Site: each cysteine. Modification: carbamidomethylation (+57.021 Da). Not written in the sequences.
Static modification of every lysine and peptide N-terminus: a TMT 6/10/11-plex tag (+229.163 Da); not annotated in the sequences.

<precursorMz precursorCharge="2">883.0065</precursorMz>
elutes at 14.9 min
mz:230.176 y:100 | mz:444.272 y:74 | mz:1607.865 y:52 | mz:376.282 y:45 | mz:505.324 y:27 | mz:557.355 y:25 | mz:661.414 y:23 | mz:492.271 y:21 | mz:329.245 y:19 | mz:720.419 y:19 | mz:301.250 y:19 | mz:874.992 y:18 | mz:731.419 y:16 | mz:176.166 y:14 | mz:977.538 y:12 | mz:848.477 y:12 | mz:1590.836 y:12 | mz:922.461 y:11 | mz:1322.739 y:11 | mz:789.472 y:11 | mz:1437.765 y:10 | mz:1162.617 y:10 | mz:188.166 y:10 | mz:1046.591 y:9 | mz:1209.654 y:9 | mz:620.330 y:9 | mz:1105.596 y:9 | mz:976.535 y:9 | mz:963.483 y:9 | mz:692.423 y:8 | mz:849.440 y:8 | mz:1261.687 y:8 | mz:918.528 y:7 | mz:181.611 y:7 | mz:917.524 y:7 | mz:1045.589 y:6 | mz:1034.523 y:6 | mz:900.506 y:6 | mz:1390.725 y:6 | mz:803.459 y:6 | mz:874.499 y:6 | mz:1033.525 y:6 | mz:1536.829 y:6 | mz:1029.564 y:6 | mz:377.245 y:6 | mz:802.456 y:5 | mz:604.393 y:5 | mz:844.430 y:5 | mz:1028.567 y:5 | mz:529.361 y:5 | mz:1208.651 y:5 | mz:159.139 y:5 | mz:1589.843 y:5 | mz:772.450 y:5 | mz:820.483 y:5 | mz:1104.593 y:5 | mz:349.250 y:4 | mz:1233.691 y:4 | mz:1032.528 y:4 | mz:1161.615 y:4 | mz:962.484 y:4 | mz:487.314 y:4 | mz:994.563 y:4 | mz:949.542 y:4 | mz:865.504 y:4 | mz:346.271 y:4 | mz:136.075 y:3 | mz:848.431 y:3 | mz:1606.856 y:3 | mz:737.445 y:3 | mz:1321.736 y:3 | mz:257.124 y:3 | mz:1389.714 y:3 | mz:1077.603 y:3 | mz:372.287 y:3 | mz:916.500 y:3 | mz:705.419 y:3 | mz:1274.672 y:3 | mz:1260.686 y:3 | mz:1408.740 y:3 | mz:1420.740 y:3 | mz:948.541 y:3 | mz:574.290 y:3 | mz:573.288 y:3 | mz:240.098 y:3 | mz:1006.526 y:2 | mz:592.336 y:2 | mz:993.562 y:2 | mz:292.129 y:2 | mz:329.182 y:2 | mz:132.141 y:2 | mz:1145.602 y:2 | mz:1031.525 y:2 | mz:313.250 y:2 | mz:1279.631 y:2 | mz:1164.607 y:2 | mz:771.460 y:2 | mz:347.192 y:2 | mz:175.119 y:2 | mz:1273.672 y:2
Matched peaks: 136.075: immonium Y | 301.250: a1 | 329.245: b1 | 376.282: y1 | 444.272: b2 | 487.314: y2-H2O | 505.324: y2 | 529.361: a3 | 557.355: b3 | 604.393: y3 | 661.414: y4 | 692.423: a4 | 720.419: b4 | 771.460: y5-H2O | 772.450: y5-NH3 | 789.472: y5 | 820.483: a5 | 848.477: b5 | 874.499: parent-NH3²⁺ | 900.506: y6-NH3 | 917.524: y6 | 918.528: y6 13C | 948.541: a6 | 976.535: b6 | 1028.567: y7-NH3 | 1029.564: y7-NH3 13C | 1045.589: y7 | 1104.593: b7 | 1161.615: b8 | 1208.651: y8 | 1260.686: b9 | 1321.736: y9 | 1389.714: b10
Best hit: VDLYQQQGVEK (0.99)
Calculated mass: 1763.9823 Da
Precursor mass error: +9.1 ppm
Species: Escherichia coli
Precursor neutral mass: 1763.998 Da

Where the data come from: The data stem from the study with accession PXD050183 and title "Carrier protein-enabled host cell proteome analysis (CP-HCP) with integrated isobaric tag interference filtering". Sample organism: Escherichia coli. Sample conditions: strain: DH5-alpha; material: cell lysate digest; medium: LB broth. Cleavage enzyme: trypsin. Fragmentation was carried out by HCD, with Orbitrap Fusion as the instrument.